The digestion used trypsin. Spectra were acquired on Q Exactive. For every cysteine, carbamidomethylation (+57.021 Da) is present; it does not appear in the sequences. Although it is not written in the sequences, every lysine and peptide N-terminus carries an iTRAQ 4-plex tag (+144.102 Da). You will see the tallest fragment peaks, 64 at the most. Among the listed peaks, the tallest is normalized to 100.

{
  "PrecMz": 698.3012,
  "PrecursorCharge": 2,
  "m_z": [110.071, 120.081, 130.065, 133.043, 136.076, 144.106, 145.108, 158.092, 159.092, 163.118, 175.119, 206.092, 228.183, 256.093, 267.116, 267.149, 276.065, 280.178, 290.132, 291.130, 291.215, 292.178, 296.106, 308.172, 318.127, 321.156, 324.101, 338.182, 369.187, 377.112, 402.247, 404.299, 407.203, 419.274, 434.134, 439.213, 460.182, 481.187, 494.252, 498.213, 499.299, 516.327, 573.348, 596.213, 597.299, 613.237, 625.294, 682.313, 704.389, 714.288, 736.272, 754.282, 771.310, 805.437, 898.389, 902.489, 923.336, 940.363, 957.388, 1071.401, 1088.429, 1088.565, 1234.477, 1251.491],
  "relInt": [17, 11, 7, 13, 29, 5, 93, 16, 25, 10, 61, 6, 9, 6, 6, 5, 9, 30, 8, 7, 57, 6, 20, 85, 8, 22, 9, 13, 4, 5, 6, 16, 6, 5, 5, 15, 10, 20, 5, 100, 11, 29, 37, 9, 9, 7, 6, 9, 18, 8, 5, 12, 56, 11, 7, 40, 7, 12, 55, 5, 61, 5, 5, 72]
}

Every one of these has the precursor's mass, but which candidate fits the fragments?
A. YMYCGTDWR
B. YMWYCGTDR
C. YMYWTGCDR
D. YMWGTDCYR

Option D.

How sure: firm
Explained peaks:
y1	175.12
y2	338.18
y3	498.21
y4	613.24
y5	714.29
y6	771.31
y7	957.39
y8	1088.43
b1	308.17
b2	439.21
b3	625.29
b4	682.31
b6	898.39
y1-NH3	158.09
y2-NH3	321.16
y3-NH3	481.19
y4-NH3	596.21
y6-NH3	754.28
y7-NH3	940.36
y8-NH3	1071.40
a1	280.18
a3	597.30
internal DC	276.07
internal MW-CO	290.13
internal CY-CO	296.11
internal MW	318.13
internal CY	324.10
internal TDC	377.11
internal GTDC	434.13
internal WGTD	460.18
imm C(cam)	133.04
imm Y	136.08
imm W	159.09
intact tag	145.11